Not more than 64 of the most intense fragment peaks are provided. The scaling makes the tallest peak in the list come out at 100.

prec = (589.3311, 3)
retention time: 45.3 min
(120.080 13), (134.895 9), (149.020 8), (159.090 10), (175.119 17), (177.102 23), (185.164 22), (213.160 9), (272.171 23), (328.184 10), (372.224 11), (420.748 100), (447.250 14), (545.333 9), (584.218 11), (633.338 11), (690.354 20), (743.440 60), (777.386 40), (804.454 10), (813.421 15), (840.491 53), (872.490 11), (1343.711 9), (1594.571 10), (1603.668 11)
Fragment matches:
420.75,y8^2
743.44,y7
840.49,y8
185.16,a2
175.12,y1
813.42,b8
372.22,y7^2
328.18,b3
545.33,y5
213.16,b2
Sequence: VIDLNSGNIPPTGTLVR - 90%
Calculated monoisotopic mass: 1764.9734 Da
Source protein: TRansport of membrane to Cell Surface (trcs-2, Q22047)
Species: Caenorhabditis elegans
Observed mass: 1764.971 Da

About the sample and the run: The specimen is from Caenorhabditis elegans. Sample conditions: material: embryos; treatment: heat stress (26 °C); extract: GFP-Trap immunoprecipitation. Proteolysis was carried out with trypsin. These are HCD spectra acquired on Orbitrap Exploris 480.